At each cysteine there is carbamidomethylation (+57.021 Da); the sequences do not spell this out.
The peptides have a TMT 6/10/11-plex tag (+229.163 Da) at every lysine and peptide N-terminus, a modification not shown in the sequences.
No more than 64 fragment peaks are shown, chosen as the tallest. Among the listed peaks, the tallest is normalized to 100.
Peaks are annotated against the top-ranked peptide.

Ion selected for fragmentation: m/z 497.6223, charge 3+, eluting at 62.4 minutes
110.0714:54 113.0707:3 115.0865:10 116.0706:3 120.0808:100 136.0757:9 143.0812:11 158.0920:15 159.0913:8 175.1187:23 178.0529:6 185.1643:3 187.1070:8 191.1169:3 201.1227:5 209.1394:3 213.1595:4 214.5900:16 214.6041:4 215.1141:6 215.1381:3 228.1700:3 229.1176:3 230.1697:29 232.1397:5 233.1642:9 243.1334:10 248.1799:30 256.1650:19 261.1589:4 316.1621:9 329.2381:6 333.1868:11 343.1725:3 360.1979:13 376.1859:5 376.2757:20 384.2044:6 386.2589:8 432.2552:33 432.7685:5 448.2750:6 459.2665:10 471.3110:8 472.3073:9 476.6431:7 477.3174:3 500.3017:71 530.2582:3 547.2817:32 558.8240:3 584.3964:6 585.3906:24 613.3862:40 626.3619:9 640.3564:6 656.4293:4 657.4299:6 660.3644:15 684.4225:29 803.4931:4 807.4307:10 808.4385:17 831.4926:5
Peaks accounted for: 175.1187 y1; 232.1397 y2; 333.1868 y3; 432.2552 y4; 547.2817 y5; 660.3644 y6; 807.4307 y7; 329.2381 b1; 386.2589 b2; 500.3017 b3; 613.3862 b4; 684.4225 b5; 831.4926 b6; 158.0920 y1-17; 215.1141 y2-17; 316.1621 y3-17; 530.2582 y5-17; 472.3073 a3; 585.3906 a4; 656.4293 a5; 803.4931 a6; 201.1227 VT internal; 229.1176 LD internal; 233.1642 FL-28 internal; 261.1589 FL internal; 376.1859 FLD internal; 120.0808 imm. F; 230.1697 whole tag
Candidate peptides:
1. VGNLAFLDVTGR (0.99)
Modifications: only the fixed ones | Monoisotopic mass: 1489.8456 Da | Error: -0.3 ppm | Share of listed intensity explained: 60% | Order taken from the database: none

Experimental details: The protease here was trypsin.